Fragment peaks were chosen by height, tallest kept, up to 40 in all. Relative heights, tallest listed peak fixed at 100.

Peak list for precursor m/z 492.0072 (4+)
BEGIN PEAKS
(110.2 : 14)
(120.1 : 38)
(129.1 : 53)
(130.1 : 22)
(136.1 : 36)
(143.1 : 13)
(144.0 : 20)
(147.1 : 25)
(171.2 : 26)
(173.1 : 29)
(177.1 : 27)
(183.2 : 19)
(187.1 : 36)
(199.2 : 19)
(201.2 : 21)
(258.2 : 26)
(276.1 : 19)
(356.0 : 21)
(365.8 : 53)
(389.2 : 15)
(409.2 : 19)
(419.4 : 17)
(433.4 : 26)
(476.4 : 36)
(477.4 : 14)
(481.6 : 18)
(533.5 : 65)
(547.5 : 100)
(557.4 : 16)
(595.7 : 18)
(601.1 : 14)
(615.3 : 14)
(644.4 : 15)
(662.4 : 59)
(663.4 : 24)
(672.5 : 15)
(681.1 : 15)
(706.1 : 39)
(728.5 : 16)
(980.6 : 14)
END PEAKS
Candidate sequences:
#1 YSHLNIHDIPLGESLEK (confident)
Matched intensity: 47%; Bonds covered: 11 of 16; Neutral mass: 1964.000 Da
Fragment matches: 147.1: y1; 276.1: y2; 389.2: y3; 476.4: y4; 662.4: y6; 615.3: b5; 728.5: b6; 433.4: b7^2; 980.6: b8; 547.5: b9^2; 681.1: b12^2; 129.1: y1-18; 258.2: y2-18; 110.2: imm H; 136.1: imm Y; 477.4: y4 isotope; 663.4: y6 isotope

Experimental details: The origin of the sample is Buchnera aphidicola str. APS (Acyrthosiphon pisum). Sample details: strain: APS (symbiont of Acyrthosiphon pisum); material: Buchnera cells isolated from pea aphids; host: Acyrthosiphon pisum line LSR1, 4th instar. Enzyme used for proteolysis: trypsin. The instrument in this experiment was Orbitrap Fusion. Fragment m/z values are accurate only to about 0.5.